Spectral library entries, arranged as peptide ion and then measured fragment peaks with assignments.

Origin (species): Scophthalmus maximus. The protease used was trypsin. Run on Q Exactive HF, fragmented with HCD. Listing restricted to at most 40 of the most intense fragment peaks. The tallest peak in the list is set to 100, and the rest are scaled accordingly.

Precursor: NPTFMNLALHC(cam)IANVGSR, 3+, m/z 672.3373
110.071; 38 (immonium H)
120.081; 61 (immonium F)
129.102; 36
136.076; 27
171.114; 22
173.129; 14
175.119; 19 (y1)
184.109; 18 (a2)
195.076; 26 (b2-NH3)
201.123; 15
212.103; 39 (b2)
221.130; 14
222.124; 15
279.098; 16
319.173; 16 (y3)
356.161; 19
507.250; 43 (y9++)
532.281; 16 (y5)
563.795; 18 (y10++)
599.308; 37 (y11++)
603.320; 41 (y6)
634.318; 44 (y17+++)
655.848; 21 (y12++)
660.985; 50
663.351; 14
666.336; 17 (parent-H2O+++)
704.358; 25 (y13-NH3++)
712.875; 73 (y13++)
716.406; 27 (y7)
778.396; 85 (y14++)
851.928; 100 (y15++)
876.438; 69 (y8)
893.453; 14 (y16-H2O++)
893.950; 17 (y16-NH3++)
902.454; 64 (y16++)
945.503; 15
1013.495; 60 (y9)
1126.580; 22 (y10)
1145.635; 17
1197.617; 20 (y11)
Certainty: 99%

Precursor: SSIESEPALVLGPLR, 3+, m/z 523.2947
110.071; 13
111.503; 8
120.081; 77
129.103; 17
143.119; 10
147.076; 10 (a2)
147.111; 12
157.097; 14
163.685; 8
175.118; 18 (y1)
185.092; 9
185.164; 16
200.140; 13
208.603; 7
218.866; 7
225.968; 15
232.302; 7
233.164; 46
261.161; 13
385.256; 21 (y3)
417.197; 9 (b4)
430.267; 33
442.277; 100 (y4)
451.258; 11
505.279; 10
506.403; 10
515.799; 10
555.362; 95 (y5)
584.330; 40
615.256; 9 (b6-H2O)
633.276; 10 (b6)
654.431; 30 (y6)
656.437; 12
660.384; 18
728.386; 20
767.501; 18
785.472; 39
801.358; 26 (b8)
914.451; 12 (b9)
987.672; 8
Certainty: 99%